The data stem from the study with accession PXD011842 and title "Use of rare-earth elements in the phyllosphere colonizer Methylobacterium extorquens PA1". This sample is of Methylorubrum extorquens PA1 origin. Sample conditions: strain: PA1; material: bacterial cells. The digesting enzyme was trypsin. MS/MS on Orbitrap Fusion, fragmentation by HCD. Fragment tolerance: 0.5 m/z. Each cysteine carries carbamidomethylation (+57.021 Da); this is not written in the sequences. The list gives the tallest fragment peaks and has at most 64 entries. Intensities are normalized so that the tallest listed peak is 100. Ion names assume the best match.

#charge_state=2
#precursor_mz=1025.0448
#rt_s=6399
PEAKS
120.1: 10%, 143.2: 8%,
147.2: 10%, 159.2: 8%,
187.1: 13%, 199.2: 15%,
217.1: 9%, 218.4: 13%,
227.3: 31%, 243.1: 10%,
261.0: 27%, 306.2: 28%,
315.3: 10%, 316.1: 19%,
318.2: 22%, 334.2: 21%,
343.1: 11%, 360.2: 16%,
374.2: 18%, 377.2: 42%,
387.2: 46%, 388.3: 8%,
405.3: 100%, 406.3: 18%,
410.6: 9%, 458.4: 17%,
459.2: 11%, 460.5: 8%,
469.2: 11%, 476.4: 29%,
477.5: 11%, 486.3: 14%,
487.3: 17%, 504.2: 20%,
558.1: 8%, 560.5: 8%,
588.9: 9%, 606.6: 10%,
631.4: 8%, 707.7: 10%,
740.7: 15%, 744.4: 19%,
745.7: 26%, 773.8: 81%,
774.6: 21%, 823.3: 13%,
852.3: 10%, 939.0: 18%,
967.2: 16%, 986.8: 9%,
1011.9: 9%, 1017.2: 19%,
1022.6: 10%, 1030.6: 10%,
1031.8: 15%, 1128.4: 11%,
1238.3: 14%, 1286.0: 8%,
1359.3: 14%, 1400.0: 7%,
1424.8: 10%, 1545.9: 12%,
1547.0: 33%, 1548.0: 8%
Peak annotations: 147.2 y(1) +K, 560.5 y(5), 631.4 y(6) +A, 744.4 y(7) +L, 588.9 y(11)++, 1545.9 y(15), 773.8 y(15)++, 187.1 b(2) +VS, 334.2 b(3) +F, 405.3 b(4) +A, 504.2 b(5) +V, 1547.0 b(16), 316.1 b(3)-H2O, 387.2 b(4)-H2O, 306.2 a(3), 377.2 a(4), 476.4 a(5), 486.3 b(5)-H2O or y(4)-NH3, 120.1 immonium F, 388.3 b(4)-H2O M+1, 406.3 b(4) M+1, 1548.0 b(16) M+1
Likeliest peptide: VSFAVPTGNFGDILAGWVAK, 0.99
Modifications: none
Share of listed intensity explained: 50%
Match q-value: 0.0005
Precursor neutral mass: 2048.075 Da
Order not fixed by the main ion series: V1-S2, P6-N9, F10-I13, W17-A19